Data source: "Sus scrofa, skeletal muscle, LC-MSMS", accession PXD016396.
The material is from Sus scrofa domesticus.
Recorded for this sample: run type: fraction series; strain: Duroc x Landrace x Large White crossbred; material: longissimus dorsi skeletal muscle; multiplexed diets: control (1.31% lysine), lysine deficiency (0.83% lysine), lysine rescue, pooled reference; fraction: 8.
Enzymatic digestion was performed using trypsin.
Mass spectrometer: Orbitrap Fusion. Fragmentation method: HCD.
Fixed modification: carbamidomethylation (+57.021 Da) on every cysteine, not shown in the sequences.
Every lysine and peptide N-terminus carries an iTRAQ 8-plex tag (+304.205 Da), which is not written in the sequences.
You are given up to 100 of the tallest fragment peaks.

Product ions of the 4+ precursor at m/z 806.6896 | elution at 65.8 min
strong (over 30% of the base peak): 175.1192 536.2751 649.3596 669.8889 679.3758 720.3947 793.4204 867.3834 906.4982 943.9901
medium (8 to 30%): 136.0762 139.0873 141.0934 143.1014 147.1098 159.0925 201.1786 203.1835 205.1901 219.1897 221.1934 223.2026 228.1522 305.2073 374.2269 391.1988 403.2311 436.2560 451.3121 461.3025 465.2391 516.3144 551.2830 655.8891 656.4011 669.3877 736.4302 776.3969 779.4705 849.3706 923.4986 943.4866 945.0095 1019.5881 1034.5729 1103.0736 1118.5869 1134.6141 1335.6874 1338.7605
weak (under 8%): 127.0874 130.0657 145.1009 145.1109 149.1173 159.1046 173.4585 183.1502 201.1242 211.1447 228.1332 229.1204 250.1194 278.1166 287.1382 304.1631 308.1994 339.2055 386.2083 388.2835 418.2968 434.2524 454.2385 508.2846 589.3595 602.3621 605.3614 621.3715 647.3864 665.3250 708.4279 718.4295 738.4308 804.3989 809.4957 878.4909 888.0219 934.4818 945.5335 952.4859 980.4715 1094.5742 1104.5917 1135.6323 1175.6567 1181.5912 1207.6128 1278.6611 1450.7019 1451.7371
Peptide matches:
- CALAWKPPLQDGGSDIINYIVER (secure)
Mass error: -0.9 ppm
Explained intensity: 56%
Cleavages seen: 18 of 22
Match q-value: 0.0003
Neutral mass: 3222.729 Da
Assignments: {"669.8889": "b6++", "906.4982": "b5", "793.4204": "y6", "720.3947": "b4", "943.9901": "y17++ iso1", "679.3758": "y5", "175.1192": "y1", "536.2751": "b2", "649.3596": "b3", "943.4866": "y17++", "516.3144": "y4", "465.2391": "b1", "1019.5881": "y8", "403.2311": "y3", "551.2830": "internal PPLQD", "159.0925": "imm. W", "1103.0736": "b15++", "436.2560": "internal PPLQ", "1338.7605": "b6", "136.0762": "imm. Y", "1335.6874": "y12", "391.1988": "internal INY", "1134.6141": "y9", "776.3969": "y6-NH3", "621.3715": "a3", "304.1631": "y2", "718.4295": "b7++", "183.1502": "internal PL-CO", "934.4818": "y17-H2O++", "508.2846": "a2", "211.1447": "internal PL", "1450.7019": "y13", "386.2083": "y3-NH3", "287.1382": "y2-NH3", "1278.6611": "y11", "1094.5742": "b15-NH3++", "228.1332": "internal IN"}